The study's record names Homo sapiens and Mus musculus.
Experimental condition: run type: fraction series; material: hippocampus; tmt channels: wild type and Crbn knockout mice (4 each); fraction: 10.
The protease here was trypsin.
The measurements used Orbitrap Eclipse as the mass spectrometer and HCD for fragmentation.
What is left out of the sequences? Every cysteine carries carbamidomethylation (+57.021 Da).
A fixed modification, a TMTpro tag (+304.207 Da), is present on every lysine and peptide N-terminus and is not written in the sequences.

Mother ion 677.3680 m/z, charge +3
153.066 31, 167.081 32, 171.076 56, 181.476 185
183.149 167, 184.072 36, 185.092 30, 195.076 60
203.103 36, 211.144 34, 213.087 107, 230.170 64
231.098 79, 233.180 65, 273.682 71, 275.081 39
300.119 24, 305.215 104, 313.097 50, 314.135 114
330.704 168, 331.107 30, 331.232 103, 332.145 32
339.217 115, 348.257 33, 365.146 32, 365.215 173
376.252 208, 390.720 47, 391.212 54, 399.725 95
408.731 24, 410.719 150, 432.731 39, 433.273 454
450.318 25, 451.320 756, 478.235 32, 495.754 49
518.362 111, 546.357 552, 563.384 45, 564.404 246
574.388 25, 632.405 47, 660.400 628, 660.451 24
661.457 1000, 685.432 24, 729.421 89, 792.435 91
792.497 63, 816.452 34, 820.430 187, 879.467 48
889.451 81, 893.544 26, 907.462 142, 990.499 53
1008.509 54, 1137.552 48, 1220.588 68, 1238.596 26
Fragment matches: y1 +K (451.320); y2 +I (564.404); y3 +P (661.457); y3++ (331.232); y4 +M (792.497); y5 +T (893.544); b1 +A (376.252); b2 +G (433.273); b3 +L (546.357); b4 +N (660.400); b5 +C (820.430); b6 +S (907.462); b7 +T (1008.509); b8 +E (1137.552); b9 +T (1238.596); b6-H2O (889.451); b7-H2O (990.499); b9-H2O (1220.588); a1 (348.257); a3 (518.362); a4 (632.405); a5 (792.435); a6 (879.467); internal-PI-CO (183.149); internal-TE-CO (203.103); internal-PI (211.144); internal-TE-H2O (213.087); internal-TE (231.098); internal-NC (275.081); internal-TET-H2O (314.135); internal-TET (332.145); whole tag (305.215)
Call: AGLNCSTETMPIK [very strong, 99%]
Mass error: -0.6 ppm
Explained intensity: 74%
Cleavages seen: 12 of 12
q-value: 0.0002
From protein: Eukaryotic translation initiation factor 2 subunit 1 (Eif2s1, Q6ZWX6)
Position in protein: 214-226
Precursor neutral mass: 2029.082 Da
Stretches of unproven order: none